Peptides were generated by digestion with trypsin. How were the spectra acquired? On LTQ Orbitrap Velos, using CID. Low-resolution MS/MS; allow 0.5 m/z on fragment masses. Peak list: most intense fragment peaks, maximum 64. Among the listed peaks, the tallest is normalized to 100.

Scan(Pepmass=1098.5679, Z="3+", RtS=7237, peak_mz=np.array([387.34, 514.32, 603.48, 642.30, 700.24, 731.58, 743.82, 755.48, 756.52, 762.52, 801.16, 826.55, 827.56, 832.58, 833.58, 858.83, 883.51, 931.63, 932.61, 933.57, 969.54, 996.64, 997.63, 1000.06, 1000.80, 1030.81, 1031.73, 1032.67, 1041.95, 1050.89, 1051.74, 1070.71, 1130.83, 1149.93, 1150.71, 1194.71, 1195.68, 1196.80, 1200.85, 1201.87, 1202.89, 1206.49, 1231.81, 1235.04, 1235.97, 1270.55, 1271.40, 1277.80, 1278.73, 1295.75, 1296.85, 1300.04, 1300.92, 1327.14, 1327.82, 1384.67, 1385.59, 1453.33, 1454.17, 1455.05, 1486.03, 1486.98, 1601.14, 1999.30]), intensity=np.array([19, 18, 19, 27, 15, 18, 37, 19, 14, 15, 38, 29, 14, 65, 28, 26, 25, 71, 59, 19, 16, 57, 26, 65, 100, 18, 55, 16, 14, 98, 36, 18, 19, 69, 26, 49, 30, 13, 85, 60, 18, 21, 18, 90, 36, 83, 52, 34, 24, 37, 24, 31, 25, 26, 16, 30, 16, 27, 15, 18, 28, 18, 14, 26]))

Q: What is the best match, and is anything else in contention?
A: {"M[Oxidation]LEHDIAGLVVTPADDDGEVLGVVTKTDVLR": "very strong"}

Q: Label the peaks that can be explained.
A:
y3	387.34
y5	603.48
y6	731.58
y7	832.58
y8	931.63
y9	1030.81
y11	1200.85
y12	1300.04
y14	1486.03
y14++	743.82
y15++	801.16
y16++	858.83
y19++	1000.06
y20++	1050.89
y22++	1149.93
y23++	1206.49
y24++	1235.04
y25++	1270.55
y26++	1327.14
y27++	1384.67
b5	642.30
b6	755.48
b7	826.55
b8	883.51
b9	996.64
b11	1194.71
b12	1295.75
b24++	1231.81
y10-NH3	1070.71
b12-H2O	1277.80
b7 M+1	827.56
y7 M+1	833.58
b9 M+1	997.63
b11 M+1	1195.68
y11 M+1	1201.87
b12-H2O M+1	1278.73
b12 M+1	1296.85
y12 M+1	1300.92
y14 M+1	1486.98

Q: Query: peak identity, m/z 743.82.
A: mz=743.82; ion=y14++; description=the last 14 residues (GEVLGVVTKTDVLR), charge 2+

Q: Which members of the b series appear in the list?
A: b5, b6, b7, b8, b9, b11, b12 and b24.

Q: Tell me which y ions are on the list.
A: y3, y5, y6, y7, y8, y9, y11, y12, y14, y15, y16, y19, y20, y22, y23, y24, y25, y26 and y27.